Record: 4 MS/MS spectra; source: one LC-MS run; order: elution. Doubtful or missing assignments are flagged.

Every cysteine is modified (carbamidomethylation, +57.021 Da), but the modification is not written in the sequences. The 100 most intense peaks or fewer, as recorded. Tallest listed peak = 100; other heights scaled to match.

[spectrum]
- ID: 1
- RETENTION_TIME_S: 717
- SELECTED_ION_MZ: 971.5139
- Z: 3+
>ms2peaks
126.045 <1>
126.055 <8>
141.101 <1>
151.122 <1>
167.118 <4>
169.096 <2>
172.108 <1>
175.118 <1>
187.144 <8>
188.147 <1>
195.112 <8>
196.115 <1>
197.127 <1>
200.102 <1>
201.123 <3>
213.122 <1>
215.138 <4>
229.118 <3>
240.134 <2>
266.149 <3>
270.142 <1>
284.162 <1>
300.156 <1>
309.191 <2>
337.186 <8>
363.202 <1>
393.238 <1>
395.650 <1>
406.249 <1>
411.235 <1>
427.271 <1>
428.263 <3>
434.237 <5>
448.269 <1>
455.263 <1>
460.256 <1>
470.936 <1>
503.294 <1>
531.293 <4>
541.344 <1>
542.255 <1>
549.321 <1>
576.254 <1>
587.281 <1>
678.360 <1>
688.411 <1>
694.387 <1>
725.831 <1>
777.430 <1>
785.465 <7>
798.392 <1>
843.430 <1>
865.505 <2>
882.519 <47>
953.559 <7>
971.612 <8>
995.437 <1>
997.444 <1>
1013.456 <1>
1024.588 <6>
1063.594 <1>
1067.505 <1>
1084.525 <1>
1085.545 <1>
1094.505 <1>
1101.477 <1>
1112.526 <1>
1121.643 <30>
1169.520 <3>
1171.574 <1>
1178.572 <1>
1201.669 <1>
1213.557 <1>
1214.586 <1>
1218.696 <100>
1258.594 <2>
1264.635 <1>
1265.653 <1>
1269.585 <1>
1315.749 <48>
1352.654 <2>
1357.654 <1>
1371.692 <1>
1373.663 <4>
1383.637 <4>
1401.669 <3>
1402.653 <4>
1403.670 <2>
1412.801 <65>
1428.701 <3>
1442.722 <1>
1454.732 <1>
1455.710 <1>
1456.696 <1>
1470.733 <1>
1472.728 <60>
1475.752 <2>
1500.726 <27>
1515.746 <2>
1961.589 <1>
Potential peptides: no reliable match

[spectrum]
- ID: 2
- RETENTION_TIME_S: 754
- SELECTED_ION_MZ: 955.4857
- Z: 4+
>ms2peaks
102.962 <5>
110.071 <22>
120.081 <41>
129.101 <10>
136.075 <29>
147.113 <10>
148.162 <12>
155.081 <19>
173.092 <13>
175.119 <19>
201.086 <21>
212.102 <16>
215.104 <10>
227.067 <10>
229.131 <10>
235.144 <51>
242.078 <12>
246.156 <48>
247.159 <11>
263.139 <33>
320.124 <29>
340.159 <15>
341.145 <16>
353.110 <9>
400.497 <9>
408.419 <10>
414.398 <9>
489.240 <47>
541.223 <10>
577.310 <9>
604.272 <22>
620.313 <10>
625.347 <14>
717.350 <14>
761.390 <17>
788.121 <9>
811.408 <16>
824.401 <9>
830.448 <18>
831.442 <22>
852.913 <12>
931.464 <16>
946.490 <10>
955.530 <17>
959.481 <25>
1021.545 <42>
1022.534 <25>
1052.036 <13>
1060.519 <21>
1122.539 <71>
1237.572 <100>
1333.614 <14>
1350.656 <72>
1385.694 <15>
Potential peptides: not identified

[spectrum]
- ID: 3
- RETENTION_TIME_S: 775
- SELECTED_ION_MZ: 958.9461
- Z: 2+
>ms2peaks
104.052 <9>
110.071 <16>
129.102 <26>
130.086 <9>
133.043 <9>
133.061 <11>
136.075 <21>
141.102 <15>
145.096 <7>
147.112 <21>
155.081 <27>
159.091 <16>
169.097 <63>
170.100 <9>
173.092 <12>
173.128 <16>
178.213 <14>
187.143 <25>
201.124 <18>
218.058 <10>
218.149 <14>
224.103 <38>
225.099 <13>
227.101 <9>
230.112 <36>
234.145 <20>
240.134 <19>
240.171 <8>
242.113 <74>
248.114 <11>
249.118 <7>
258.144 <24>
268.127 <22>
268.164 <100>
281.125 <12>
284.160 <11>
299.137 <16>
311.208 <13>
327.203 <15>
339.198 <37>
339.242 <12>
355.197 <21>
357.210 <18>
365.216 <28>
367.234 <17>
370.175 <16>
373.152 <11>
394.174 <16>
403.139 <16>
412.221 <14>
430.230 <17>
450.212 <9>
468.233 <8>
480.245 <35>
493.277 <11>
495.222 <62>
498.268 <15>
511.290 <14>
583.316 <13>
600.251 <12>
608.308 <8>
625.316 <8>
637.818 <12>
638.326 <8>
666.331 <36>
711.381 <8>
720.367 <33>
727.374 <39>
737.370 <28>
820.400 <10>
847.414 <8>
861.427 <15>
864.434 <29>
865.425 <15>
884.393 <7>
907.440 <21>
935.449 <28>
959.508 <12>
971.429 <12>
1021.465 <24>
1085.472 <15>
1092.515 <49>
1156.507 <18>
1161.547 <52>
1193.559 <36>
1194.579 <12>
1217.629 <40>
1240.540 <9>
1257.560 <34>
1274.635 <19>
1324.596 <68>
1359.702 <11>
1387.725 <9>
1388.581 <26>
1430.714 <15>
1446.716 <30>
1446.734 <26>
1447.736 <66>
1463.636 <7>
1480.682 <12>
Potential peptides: not identified

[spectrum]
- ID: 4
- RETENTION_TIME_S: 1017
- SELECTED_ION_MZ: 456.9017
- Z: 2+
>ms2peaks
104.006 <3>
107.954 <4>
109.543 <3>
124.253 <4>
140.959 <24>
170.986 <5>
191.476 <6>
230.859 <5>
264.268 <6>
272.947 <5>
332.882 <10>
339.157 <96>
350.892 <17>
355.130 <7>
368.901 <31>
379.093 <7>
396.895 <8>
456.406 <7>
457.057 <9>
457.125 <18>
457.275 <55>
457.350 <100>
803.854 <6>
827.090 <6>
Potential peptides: none found

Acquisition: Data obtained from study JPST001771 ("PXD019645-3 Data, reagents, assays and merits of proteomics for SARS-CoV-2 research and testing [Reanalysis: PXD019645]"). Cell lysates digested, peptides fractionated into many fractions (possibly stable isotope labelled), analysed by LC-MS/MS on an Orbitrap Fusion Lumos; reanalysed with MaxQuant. The sample: material: cells. Digestion of the proteins employed trypsin. What were the spectra measured on? Orbitrap Fusion Lumos.